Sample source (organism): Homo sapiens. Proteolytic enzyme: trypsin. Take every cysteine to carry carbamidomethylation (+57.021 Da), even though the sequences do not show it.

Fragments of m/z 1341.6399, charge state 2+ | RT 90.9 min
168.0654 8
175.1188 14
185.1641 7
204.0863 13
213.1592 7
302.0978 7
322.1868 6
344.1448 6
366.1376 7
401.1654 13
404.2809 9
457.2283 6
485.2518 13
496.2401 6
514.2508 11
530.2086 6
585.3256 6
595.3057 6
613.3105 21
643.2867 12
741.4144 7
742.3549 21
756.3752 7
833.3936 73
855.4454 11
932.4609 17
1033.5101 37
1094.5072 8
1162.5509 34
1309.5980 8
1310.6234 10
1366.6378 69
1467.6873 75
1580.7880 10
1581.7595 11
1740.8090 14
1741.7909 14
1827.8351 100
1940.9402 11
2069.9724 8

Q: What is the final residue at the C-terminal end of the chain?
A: Arginine (R)

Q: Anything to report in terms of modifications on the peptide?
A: No, none.

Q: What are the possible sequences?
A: LVGEDVEISCLTGFETVGYQYFR
Confidence: 0.99

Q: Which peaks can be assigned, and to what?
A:
y15 1827.8351
y12 1467.6873
y6 833.3936
y11 1366.6378
y8 1033.5101
y9 1162.5509
b7 742.3549
y7 932.4609
y14 1740.8090
y1 175.1188
internal VGED 401.1654
y3 485.2518
b5 514.2508
b8 855.4454
b19 2069.9724
b2 213.1592
internal GED 302.0978
a2 185.1641
b6-18 595.3057
internal DVEI 457.2283
b5-18 496.2401
y2 322.1868
internal EDV 344.1448

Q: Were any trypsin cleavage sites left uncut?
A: No site was missed.

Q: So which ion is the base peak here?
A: Assignment for m/z 1827.8351: y15, i.e. the last 15 residues (SCLTGFETVGYQYFR), charge 1+.

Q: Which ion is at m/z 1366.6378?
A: m/z 1366.6378: y11, the last 11 residues (GFETVGYQYFR), charge 1+.